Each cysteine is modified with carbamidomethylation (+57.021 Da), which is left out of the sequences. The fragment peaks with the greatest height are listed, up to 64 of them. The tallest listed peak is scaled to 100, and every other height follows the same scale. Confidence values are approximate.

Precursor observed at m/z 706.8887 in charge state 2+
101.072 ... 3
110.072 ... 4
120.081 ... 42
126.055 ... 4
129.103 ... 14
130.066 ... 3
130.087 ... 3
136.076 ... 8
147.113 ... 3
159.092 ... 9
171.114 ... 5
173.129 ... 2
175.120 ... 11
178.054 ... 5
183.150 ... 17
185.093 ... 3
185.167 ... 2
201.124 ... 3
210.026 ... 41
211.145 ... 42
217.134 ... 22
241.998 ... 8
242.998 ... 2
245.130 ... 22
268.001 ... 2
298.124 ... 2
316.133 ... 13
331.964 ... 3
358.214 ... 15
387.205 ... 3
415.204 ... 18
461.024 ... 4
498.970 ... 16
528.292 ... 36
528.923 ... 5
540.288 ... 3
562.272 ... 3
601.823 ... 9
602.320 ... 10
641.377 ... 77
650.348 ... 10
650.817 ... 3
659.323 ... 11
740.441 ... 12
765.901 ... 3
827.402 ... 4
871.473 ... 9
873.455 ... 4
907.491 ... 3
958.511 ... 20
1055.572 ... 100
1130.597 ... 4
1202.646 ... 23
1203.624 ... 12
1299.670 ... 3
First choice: IPFPSMVPGLAAGR
Posterior probability: 99%
Formula: C65H105N17O16S | Monoisotopic mass: 1411.7646 Da | Error: -1.2 ppm | Observed mass: 1411.763 Da | Order not fixed by the main ion series: P8-G13
Fragment assignments: y11 1055.57, y7 641.38, b2 211.15, immonium F 120.08, y11^2+ 528.29, y12 1202.65, int(PF-CO) 217.13, int(PF) 245.13, y10 958.51, int(PSMV) 415.20, a2 183.15, b3 358.21, int(PSM) 316.13, y8 740.44, y1 175.12, int(PFPSMV) 659.32, y13^2+ 650.35, y12^2+ isotope 602.32, y9 871.47, y12^2+ 601.82, int(GL) 171.11, int(PS) 185.09, y13 1299.67, int(PSM-H2O) 298.12

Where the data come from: The protease used was trypsin. Source instrument: Q Exactive.